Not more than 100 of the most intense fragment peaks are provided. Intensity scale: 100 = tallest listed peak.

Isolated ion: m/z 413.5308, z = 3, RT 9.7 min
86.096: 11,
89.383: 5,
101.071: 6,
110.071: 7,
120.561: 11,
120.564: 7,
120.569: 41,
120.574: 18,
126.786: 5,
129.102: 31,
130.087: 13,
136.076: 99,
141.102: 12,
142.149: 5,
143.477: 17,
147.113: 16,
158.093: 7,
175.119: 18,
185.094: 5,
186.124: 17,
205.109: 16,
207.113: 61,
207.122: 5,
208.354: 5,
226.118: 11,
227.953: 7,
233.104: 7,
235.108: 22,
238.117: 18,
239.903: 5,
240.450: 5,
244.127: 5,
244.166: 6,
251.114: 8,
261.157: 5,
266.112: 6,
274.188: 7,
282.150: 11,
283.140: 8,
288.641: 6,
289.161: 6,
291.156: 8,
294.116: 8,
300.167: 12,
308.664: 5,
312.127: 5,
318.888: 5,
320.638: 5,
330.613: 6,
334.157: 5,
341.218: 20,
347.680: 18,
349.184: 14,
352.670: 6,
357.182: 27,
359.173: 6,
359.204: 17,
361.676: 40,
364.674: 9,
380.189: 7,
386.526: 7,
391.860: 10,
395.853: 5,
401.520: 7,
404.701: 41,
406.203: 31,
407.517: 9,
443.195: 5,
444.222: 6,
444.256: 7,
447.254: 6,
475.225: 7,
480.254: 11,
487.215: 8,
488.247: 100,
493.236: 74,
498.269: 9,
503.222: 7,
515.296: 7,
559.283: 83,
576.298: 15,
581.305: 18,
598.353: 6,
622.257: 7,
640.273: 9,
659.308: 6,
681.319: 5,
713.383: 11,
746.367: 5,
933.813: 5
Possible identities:
#1 K[+57.0215]NPTTM[+15.9949]SGSSR (confidence 0.60)
#2 [+57.0215]-KNPTTM[+15.9949]SGSSR (confidence 0.30)
Positional isomers that this scan does not fully resolve.
Protein: Condensin complex subunit 1 (dpy-28, Q9U2M1)
Precursor neutral mass: 1237.571 Da
Ions assigned, taking the likeliest candidate: 158.09 y1-NH3, 175.12 y1, 238.12 y5-H2O^2, 283.14 b2-NH3, 288.64 y6-CH4SO^2, 291.16 b5-H2O^2, 300.17 b2, 312.13 y6-NH3^2, 320.64 y6^2, 349.18 y3, 364.67 b6-H2O^2, 380.19 b3-NH3, 406.20 y4, 475.23 y5-H2O, 480.25 b4-H2O, 493.24 y5, 498.27 b4, 581.31 b5-H2O, 622.26 y6-H2O, 640.27 y6

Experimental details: This one is from Caenorhabditis elegans. Conditions of this sample: treatment: BS3 cross-linking; dose: 0.5 mM BS3; extract: in-gel trypsin digest of cross-linked bands. The enzyme used for digestion was trypsin. The spectra were recorded on Orbitrap Ascend.